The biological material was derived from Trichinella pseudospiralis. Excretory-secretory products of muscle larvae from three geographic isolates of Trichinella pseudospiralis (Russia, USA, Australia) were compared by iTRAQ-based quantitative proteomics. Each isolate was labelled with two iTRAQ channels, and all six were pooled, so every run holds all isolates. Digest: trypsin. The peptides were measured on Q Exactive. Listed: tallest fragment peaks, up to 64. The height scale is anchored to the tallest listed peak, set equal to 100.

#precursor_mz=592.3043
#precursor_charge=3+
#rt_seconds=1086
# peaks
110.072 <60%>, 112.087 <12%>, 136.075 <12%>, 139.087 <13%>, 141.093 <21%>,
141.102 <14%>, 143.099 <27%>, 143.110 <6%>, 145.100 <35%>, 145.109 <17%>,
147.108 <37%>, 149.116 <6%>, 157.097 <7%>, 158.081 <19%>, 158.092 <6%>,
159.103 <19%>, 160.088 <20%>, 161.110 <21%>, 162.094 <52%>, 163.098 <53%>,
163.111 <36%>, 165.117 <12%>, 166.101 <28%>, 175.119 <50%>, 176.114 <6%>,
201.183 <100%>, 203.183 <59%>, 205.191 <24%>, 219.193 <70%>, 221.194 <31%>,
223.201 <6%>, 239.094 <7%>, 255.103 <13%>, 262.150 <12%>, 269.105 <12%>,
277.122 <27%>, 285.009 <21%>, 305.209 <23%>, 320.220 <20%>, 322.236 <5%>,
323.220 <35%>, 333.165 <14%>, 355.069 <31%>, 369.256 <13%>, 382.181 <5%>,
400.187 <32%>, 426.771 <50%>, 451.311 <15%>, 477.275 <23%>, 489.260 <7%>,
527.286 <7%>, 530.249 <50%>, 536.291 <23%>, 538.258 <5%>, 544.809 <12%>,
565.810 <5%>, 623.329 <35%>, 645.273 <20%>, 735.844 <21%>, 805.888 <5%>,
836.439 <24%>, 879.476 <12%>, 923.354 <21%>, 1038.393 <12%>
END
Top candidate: [iTRAQ8plex]-K[iTRAQ8plex]DYDDMHSR
Confidence: 99%
Other contenders: -
Calculated mass: 1773.8929 Da | Precursor mass error: -1.1 ppm | Bond coverage: 6 of 8 | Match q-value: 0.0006 | Species: Trichinella pseudospiralis | Order not fixed by the main ion series: Y3-D4, M6-H7
Labelled peaks: 110.072 = imm(H), 112.087 = imm(R-NH3), 136.075 = imm(Y), 158.092 = y1-NH3, 175.119 = y1, 262.150 = y2, 305.209 = intact tag, 369.256 = b1(2+), 382.181 = y3-NH3, 426.771 = b2(2+), 530.249 = y4, 565.810 = b4(2+), 623.329 = b5(2+), 645.273 = y5, 923.354 = y7, 1038.393 = y8